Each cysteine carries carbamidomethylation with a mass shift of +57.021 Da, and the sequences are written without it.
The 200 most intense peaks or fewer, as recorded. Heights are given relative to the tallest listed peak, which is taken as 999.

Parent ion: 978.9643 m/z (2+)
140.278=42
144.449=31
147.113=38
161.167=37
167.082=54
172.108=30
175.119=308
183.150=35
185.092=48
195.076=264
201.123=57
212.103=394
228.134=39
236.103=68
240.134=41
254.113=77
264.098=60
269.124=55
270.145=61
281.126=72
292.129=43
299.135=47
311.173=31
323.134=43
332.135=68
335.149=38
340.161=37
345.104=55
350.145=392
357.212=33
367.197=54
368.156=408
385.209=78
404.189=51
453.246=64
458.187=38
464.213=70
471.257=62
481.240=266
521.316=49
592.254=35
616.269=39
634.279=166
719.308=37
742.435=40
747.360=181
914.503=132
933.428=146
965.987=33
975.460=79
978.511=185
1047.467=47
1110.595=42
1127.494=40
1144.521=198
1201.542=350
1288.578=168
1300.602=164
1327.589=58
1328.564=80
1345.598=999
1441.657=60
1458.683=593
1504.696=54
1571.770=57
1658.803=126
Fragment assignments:
m/z 175.119: y1
m/z 404.189: y3
m/z 634.279: y5
m/z 747.360: y6
m/z 933.428: y8
m/z 1047.467: y9
m/z 1144.521: y10
m/z 1201.542: y11
m/z 1288.578: y12
m/z 1345.598: y13
m/z 1458.683: y14
m/z 1571.770: y15
m/z 1658.803: y16
m/z 212.103: b2
m/z 299.135: b3
m/z 616.269: y5-H2O
m/z 1127.494: y10-NH3
m/z 1327.589: y13-H2O
m/z 1328.564: y13-NH3
m/z 1441.657: y14-NH3
m/z 195.076: b2-NH3
m/z 281.126: b3-H2O
m/z 368.156: b4-H2O
m/z 481.240: b5-H2O
m/z 167.082: internal-PS-H2O
m/z 185.092: internal-PS
m/z 201.123: internal-SI
m/z 269.124: internal-GPN
m/z 385.209: internal-PSSI
Putative peptide: NPSSIIGSGPNGEITENDR (99%)
Precursor error: -2.3 ppm | Protein match: Actin cytoskeleton-regulatory complex protein PAN1 (PAN1, P32521) | Protein positions: 855-873 | Precursor neutral mass: 1955.914 Da

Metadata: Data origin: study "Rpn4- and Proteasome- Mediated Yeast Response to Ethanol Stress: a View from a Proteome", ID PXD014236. Species: Saccharomyces cerevisiae. Baker's yeast strains (wild type, RPN4 deletion, and reduced-proteasome PRE1 promoter mutant) were exposed briefly to ethanol. The proteomes were compared to see how the ubiquitin-proteasome system and Rpn4 shape the ethanol stress response. Recorded for this sample: medium: YPD. Peptides were produced with trypsin as the protease. Data were collected on Q Exactive HF.